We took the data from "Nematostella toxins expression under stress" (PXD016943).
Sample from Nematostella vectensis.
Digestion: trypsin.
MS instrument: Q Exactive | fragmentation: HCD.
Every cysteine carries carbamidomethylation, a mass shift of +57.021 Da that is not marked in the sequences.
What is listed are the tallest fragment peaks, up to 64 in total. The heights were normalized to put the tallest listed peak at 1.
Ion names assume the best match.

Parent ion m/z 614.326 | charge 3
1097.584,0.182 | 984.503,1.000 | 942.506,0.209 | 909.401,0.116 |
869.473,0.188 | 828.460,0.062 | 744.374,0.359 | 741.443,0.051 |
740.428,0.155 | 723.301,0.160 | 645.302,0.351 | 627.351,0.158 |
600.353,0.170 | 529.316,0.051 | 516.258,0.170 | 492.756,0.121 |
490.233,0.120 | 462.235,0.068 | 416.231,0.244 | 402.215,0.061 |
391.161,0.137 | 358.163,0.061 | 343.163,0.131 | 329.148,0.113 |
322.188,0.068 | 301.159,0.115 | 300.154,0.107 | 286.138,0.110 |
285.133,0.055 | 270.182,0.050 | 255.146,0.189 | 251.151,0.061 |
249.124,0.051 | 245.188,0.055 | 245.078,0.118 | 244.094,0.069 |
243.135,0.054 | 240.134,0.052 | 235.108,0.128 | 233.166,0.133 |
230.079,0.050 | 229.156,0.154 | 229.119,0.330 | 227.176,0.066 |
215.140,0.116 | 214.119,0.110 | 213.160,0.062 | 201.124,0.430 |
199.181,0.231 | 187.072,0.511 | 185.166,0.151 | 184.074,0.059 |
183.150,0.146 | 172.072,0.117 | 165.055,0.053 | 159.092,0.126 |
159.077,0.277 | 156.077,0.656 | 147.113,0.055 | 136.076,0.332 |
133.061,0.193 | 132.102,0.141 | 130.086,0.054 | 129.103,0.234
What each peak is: 984.503 -> b8, 156.077 -> y1, 744.374 -> y6, 645.302 -> y5, 255.146 -> y2, 869.473 -> b7, 1097.584 -> b9, 516.258 -> y4, 627.351 -> b5, 740.428 -> b6, 185.166 -> a2, 391.161 -> int(ENF), 343.163 -> int(VEN), 492.756 -> b8++, 490.233 -> int(VENF), 213.160 -> b2, 358.163 -> int(LED), 402.215 -> y3
Proposed sequence: VLREELEDIVENFVH
Estimated confidence: confident
Competing matches: n/a
Molecular formula: C82H129N21O27
Explained intensity: 40%
Bonds covered: 11 of 14
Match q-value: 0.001
Species: Nematostella vectensis
Observed mass: 1839.956 Da